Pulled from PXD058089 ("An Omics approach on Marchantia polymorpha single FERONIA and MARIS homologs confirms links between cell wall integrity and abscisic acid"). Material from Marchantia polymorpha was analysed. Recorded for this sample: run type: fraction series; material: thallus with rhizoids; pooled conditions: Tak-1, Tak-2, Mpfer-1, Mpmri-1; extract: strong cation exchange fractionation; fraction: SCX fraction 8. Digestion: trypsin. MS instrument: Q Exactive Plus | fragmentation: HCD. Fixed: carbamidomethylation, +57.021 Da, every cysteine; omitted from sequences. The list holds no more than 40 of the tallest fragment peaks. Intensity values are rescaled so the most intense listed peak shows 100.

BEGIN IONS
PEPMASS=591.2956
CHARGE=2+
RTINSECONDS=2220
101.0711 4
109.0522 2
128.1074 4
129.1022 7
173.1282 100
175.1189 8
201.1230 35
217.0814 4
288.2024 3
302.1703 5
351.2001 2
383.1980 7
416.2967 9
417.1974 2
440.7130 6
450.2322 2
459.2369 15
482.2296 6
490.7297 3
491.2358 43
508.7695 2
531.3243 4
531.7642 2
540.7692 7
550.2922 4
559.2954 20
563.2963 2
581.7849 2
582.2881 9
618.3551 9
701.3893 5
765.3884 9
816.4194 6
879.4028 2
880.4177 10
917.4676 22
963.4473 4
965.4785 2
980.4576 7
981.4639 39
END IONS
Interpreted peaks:
ion	m/z
y1 +R	175.12
y2 +L	288.20
y3 +K	416.30
y4 +D	531.32
y5 +S	618.36
y6 +M(ox)	765.39
y6^2	383.20
y7 +D	880.42
y7^2	440.71
y8 +T	981.46
y8^2	491.24
y9^2 +V	540.77
b2 +TV	201.12
b3 +T	302.17
b4 +D	417.20
y6-CH4SO	701.39
y6-CH4SO^2	351.20
y7-CH4SO	816.42
y8-CH4SO	917.47
y8-H2O	963.45
y8-CH4SO^2	459.24
y8-H2O^2	482.23
y9-CH4SO^2	508.77
y9-H2O^2	531.76
a2	173.13
parent-CH4SO^2	559.30
parent-H2O^2	582.29
TD internal	217.08
Candidates:
- TVTDM(ox)SDKLR	99%
Mods: oxidation on M5
Molecular formula: C47H84N14O19S
Monoisotopic mass: 1180.5758 Da
Mass error: +0.7 ppm
Share of listed intensity explained: 91%
Protein's organism: Marchantia polymorpha
Stretches of unproven order: none